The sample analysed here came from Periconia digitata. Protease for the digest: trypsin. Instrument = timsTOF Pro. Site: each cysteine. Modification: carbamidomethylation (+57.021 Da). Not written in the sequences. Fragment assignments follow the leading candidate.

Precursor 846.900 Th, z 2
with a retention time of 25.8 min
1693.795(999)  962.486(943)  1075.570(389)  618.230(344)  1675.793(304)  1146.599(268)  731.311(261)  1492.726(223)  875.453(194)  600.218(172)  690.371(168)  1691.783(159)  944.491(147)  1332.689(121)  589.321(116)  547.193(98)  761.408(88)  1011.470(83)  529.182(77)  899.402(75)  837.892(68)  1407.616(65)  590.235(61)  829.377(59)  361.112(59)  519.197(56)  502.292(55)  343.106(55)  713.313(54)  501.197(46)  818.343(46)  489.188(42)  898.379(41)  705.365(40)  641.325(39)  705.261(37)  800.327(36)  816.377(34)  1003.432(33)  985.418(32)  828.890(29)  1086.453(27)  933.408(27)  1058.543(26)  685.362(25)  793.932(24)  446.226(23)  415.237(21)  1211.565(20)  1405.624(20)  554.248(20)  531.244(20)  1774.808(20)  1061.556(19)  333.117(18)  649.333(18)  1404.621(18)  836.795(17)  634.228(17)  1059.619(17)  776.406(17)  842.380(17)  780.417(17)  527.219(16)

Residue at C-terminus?
The residue is lysine (K).

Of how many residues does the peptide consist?
Residues: 16.

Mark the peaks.
m/z 502.292: y5
m/z 589.321: y6 +S
m/z 690.371: y7 +T
m/z 761.408: y8 +A
m/z 875.453: y9 +N
m/z 962.486: y10 +S
m/z 1075.570: y11 +I
m/z 1146.599: y12 +A
m/z 1332.689: y13 +W
m/z 1492.726: y14 +C
m/z 361.112: b3 +EAC
m/z 547.193: b4 +W
m/z 618.230: b5 +A
m/z 731.311: b6 +I
m/z 818.343: b7 +S
m/z 1003.432: b9 +NA
m/z 944.491: y10-H2O
m/z 1058.543: y11-NH3
m/z 343.106: b3-H2O
m/z 529.182: b4-H2O
m/z 600.218: b5-H2O
m/z 713.313: b6-H2O
m/z 800.327: b7-H2O
m/z 985.418: b9-H2O
m/z 1086.453: b10-H2O
m/z 333.117: a3
m/z 519.197: a4
m/z 590.235: a5
m/z 837.892: prec-H2O²⁺
m/z 489.188: internal-ACWA

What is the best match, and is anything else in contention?
EACWAISNATSGGLQK
Reliability: 0.99
Other candidates: none

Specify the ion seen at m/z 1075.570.
At m/z 1075.570 the ion is y11, which denotes the last 11 residues (ISNATSGGLQK), charge 1+.

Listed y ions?
y5, y6, y7, y8, y9, y10, y11, y12, y13 and y14.

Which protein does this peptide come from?
Importin subunit alpha (PDIGIT_LOCUS14396, A0A9W4UVN4), residues 395 to 410.